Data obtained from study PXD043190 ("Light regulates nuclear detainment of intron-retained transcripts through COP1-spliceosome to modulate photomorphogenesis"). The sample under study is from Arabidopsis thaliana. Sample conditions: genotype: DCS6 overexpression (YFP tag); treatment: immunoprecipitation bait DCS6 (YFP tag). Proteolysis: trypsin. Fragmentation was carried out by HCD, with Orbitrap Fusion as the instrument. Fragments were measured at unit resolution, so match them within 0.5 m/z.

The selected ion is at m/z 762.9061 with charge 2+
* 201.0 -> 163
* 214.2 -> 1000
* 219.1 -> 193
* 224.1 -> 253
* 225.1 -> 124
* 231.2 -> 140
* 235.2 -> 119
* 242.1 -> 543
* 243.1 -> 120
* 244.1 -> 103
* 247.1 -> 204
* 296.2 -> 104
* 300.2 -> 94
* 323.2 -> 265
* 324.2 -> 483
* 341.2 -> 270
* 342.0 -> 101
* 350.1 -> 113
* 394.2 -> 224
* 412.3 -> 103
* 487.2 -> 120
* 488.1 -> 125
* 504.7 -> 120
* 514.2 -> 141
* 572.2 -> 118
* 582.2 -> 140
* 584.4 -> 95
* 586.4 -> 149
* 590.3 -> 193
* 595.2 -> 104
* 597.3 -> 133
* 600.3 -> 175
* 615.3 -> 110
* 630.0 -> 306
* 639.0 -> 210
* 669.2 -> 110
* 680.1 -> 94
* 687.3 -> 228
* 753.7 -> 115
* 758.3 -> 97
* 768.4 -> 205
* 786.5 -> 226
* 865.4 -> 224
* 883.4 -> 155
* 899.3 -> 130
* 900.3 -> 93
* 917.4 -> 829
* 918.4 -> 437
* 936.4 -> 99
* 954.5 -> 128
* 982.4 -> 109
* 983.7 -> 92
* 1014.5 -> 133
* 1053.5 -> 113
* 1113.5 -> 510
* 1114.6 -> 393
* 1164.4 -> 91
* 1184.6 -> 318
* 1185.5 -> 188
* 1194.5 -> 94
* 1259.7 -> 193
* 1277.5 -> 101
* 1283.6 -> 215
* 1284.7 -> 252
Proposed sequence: QIVAPVPHDSYSVL
Chance of being right: 90%
Elemental formula: C70H109N17O21
Calculated mass: 1523.7984 Da
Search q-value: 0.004
Measured neutral mass: 1523.798 Da
Order not fixed by the main ion series: Q1-I2, P5-V6, P7-S12, V13-L14
Ion assignments: y2 231.2 | y8 917.4 | y10 1113.5 | y11 1184.6 | y12 1283.6 | b2 242.1 | b3 341.2 | b4 412.3 | y3-H2O 300.2 | b2-H2O 224.1 | b3-H2O 323.2 | b3-NH3 324.2 | b4-H2O 394.2 | b6-H2O 590.3 | b7-H2O 687.3 | b12-NH3 1277.5 | a2 214.2 | y8 isotope 918.4 | y10 isotope 1114.6 | y11 isotope 1185.5